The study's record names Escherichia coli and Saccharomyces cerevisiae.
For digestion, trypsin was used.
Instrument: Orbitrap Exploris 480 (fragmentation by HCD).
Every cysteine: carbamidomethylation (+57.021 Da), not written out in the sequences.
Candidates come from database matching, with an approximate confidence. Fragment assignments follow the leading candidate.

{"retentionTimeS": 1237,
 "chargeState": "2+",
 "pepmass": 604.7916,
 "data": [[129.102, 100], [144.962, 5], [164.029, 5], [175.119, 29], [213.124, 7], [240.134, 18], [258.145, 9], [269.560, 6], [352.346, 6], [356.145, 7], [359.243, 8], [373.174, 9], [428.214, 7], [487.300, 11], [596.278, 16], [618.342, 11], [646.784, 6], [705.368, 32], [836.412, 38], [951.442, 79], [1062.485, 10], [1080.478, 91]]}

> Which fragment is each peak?
y1+	175.119
y3+	359.243
y4+	487.300
y5+	618.342
y6+	705.368
y7+	836.412
y8+	951.442
y9+	1080.478
b2+	258.145
b3+	373.174
y9-H2O+	1062.485
b2-H2O+	240.134
b3-NH3+	356.145
precursor-NH3++	596.278

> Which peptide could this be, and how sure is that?
KEDMSMQAIR
Estimated confidence: confident, 99%